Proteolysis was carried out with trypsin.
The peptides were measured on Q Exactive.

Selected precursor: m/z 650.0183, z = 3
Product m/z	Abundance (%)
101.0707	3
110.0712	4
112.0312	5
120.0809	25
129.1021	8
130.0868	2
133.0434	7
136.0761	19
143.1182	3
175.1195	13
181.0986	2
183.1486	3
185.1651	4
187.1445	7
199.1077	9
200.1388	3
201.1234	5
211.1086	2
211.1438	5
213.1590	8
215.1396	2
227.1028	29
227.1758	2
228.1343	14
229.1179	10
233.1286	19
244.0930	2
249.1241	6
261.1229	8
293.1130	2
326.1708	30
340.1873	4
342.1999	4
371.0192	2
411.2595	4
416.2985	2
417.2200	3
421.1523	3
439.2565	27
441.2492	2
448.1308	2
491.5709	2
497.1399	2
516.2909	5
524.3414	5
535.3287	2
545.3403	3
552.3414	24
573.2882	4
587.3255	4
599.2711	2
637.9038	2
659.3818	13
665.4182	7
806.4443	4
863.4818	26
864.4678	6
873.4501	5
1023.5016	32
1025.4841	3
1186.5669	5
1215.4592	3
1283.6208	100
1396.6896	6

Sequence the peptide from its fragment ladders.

With m/z 650.0183 and charge 3+, the precursor has a neutral mass of 1947.033 Da.

Reading from the C-terminal end, the y series starts at water plus a proton (19.018):
y1 175.1195: +156.1017 = R
y3 416.2985: +241.1790 = maybe K + L/I; order not shown
y4 545.3403: +129.0418 = E
y5 659.3818: +114.0415 = N
y6 806.4443: +147.0625 = F
y7 863.4818: +57.0375 = G
y8 1023.5016: +160.0198 = C(+57.02)
y9 1186.5669: +163.0653 = Y
y10 1283.6208: +97.0539 = P
y11 1396.6896: +113.0688 = L/I
What is left from the last y ion to MH+: 551.35 = residues not identified by this step

The b ladder begins at 1.007 (a proton) and is read from the N-terminus:
b2 211.1438: +210.1365 = maybe L/I + P; order not shown
b3 340.1873: +129.0435 = E
b4 439.2565: +99.0692 = V
b5 552.3414: +113.0849 = L/I
b6 665.4182: +113.0768 = L/I

Sequence with mass gaps: {210.1365}EVLLPYC[+57.0215]GFNE{241.1790}R. L = Leu or Ile.

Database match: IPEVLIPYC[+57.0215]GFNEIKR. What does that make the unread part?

IP weighs 210.137, for the gap of 210.1365.
IK weighs 241.179, for the gap of 241.1790.
Calculated mass 1947.029 Da; observed 1947.033 Da.

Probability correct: 99%
Interpreted peaks: {"y(10)": 1283.6208, "y(8)": 1023.5016, "PEV internal": 326.1708, "PE internal": 227.1028, "b(4)": 439.2565, "y(7)": 863.4818, "immonium F": 120.0809, "b(5)": 552.3414, "PY-28 internal": 233.1286, "immonium Y": 136.0761, "y(5)": 659.3818, "y(1)": 175.1195, "EV internal": 229.1179, "PE-28 internal": 199.1077, "PY internal": 261.1229, "VL internal": 213.1590, "b(6)": 665.4182, "immonium C(cam)": 133.0434, "y(11)": 1396.6896, "y(9)": 1186.5669, "EV-28 internal": 201.1234, "b(2)": 211.1438, "a(5)": 524.3414, "VL-28 internal": 185.1651, "a(4)": 411.2595, "y(6)": 806.4443, "EVL internal": 342.1999, "b(3)": 340.1873, "a(2)": 183.1486, "y(3)-17^2+": 200.1388, "PYC[+57.0215] internal": 421.1523, "y(4)": 545.3403, "LI internal": 227.1758, "EV-18 internal": 211.1086, "y(3)": 416.2985, "NE internal": 244.0930}